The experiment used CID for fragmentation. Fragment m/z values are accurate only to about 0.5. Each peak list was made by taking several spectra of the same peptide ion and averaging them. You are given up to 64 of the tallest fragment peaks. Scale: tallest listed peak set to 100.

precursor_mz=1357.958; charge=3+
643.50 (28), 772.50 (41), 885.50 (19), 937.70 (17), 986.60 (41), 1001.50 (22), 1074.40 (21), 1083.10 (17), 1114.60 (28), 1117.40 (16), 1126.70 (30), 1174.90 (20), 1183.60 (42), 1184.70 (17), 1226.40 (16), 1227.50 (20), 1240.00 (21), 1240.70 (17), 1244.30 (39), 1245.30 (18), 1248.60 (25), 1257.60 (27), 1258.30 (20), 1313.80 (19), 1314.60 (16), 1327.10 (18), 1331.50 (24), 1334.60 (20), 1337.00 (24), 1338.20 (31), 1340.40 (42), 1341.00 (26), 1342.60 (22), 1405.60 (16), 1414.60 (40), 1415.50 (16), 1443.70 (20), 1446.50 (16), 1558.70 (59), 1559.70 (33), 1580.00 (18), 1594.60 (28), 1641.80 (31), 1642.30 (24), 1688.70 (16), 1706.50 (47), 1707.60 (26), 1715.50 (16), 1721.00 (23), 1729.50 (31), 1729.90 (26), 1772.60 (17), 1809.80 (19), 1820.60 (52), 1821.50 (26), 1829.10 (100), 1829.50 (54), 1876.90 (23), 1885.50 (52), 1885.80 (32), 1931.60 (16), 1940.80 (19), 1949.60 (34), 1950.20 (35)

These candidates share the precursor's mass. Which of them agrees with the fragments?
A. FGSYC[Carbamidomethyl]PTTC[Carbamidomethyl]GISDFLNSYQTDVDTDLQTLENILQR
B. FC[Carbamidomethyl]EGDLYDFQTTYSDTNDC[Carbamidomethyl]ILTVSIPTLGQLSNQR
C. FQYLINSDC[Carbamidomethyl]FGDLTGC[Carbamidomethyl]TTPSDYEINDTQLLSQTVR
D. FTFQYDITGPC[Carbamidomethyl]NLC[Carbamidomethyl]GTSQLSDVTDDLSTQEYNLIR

FGSYC[Carbamidomethyl]PTTC[Carbamidomethyl]GISDFLNSYQTDVDTDLQTLENILQR, candidate A.

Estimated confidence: very high, 99%
Matched peaks:
  643.50 y5
  772.50 y6
  885.50 y7
  937.70 y16(2+)
  986.60 y8
  1001.50 y17(2+)
  1074.40 b9
  1083.10 y18(2+)
  1114.60 y9
  1126.70 y19(2+)
  1183.60 y20(2+)
  1226.40 b11-H2O
  1227.50 y10
  1240.00 y21(2+)
  1244.30 b11
  1245.30 b11+i
  1248.60 b22-H2O(2+)
  1257.60 b22(2+)
  1313.80 y22(2+)
  1331.50 b12
  1342.60 y11
  1405.60 y24-H2O(2+)
  1414.60 y24(2+)
  1443.70 y12
  1446.50 b13
  1558.70 y13
  1559.70 y13+i
  1580.00 y27(2+)
  1594.60 b28(2+)
  1641.80 b29-H2O(2+)
  1688.70 b15-H2O
  1706.50 b15 or b30-H2O(2+)
  1715.50 b30(2+)
  1729.50 y30(2+)
  1772.60 b31(2+) or y15
  1809.80 y31(2+)
  1820.60 b16
  1821.50 b16+i
  1829.10 b32(2+)
  1885.50 b33(2+)
  1949.60 b34(2+)